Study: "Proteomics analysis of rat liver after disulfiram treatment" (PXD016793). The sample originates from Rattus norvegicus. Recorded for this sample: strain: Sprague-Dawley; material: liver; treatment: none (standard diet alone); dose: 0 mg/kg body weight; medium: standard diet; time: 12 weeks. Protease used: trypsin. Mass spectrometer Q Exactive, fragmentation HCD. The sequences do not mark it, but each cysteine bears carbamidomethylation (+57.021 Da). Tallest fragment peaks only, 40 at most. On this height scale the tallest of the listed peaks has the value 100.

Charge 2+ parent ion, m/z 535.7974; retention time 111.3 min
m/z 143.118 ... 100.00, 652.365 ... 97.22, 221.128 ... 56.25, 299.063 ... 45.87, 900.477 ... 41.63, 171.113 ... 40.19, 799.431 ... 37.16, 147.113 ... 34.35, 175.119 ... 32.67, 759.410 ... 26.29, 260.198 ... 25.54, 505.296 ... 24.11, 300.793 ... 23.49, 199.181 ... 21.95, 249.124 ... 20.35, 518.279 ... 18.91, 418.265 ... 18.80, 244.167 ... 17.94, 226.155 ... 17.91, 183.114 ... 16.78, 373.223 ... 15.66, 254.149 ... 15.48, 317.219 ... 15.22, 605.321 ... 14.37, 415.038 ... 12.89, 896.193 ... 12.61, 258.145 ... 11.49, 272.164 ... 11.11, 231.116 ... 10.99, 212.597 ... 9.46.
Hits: {"GLTFFSTGLK": 0.99}
Chemical formula: C51H79N11O14
Calculated mass: 1069.5808 Da
Error: -0.5 ppm
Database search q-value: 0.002
Protein match: Serum paraoxonase/arylesterase 1 (Pon1, P55159)
Residues: 61-70
Measured neutral mass: 1069.580 Da
Peptide ends: one end was not made by the enzyme
Stretches of unproven order: G1-L2
Ion assignments:
m/z 143.118 ... 100.00 (a2), 652.365 ... 97.22 (y6), 221.128 ... 56.25 (internal TF-CO), 299.063 ... 45.87 (n/a), 900.477 ... 41.63 (y8), 171.113 ... 40.19 (b2), 799.431 ... 37.16 (y7), 147.113 ... 34.35 (y1), 175.119 ... 32.67 (n/a), 759.410 ... 26.29 (n/a), 260.198 ... 25.54 (y2), 505.296 ... 24.11 (y5), 300.793 ... 23.49 (n/a), 199.181 ... 21.95 (n/a), 249.124 ... 20.35 (internal TF), 518.279 ... 18.91 (n/a), 418.265 ... 18.80 (y4), 244.167 ... 17.94 (a3), 226.155 ... 17.91 (n/a), 183.114 ... 16.78 (n/a), 373.223 ... 15.66 (n/a), 254.149 ... 15.48 (b3-H2O), 317.219 ... 15.22 (y3), 605.321 ... 14.37 (n/a), 415.038 ... 12.89 (n/a), 896.193 ... 12.61 (n/a), 258.145 ... 11.49 (n/a), 272.164 ... 11.11 (b3), 231.116 ... 10.99 (n/a), 212.597 ... 9.46 (n/a).